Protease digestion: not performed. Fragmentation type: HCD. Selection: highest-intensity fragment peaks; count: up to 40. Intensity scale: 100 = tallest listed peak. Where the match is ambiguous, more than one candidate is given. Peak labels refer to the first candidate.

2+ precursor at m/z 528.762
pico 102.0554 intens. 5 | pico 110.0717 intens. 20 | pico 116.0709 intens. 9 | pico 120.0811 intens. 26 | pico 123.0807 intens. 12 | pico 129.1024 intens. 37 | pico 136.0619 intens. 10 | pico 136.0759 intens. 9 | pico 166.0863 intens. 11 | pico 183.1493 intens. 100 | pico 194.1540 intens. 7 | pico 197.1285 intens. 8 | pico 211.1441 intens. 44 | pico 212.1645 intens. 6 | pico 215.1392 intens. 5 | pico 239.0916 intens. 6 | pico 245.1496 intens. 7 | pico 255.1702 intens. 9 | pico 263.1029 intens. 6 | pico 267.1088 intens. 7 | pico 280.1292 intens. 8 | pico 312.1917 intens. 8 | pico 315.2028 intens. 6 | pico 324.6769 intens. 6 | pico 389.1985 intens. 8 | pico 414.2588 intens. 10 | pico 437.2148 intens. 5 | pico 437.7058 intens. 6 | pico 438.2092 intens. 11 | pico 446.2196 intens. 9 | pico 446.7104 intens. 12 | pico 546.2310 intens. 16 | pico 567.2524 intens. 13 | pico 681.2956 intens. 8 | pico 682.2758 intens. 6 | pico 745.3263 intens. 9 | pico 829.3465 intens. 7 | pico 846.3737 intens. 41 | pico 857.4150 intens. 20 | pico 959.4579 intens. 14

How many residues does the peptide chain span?
The peptide is 9 residues long.

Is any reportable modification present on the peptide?
Modifications to report: none.

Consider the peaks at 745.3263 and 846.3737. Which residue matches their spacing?
The observed gap, 101.0474, agrees with the residue mass of threonine (T), 101.0477.

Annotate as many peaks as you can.
102.06: E immonium
110.07: H immonium
120.08: F immonium
166.09: y1
183.15: a2
197.13: internal-LT-18
211.14: b2
215.14: internal-LT
263.10: y2-17
267.11: internal-HE
280.13: y2
312.19: b3
324.68: b6^2
389.20: b7^2
437.21: b8-18^2
437.71: b8-17^2
438.21: internal-TAQH
446.22: b8^2
546.23: y4
745.33: y6
829.35: y7-17
846.37: y7
959.46: y8

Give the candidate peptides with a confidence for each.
{"PLTAQHENF": "99%"}

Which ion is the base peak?
At m/z 183.1493: a2, corresponding to the first 2 residues (PL), charge 1+, minus CO.

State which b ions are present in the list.
b2, b3, b6, b7 and b8.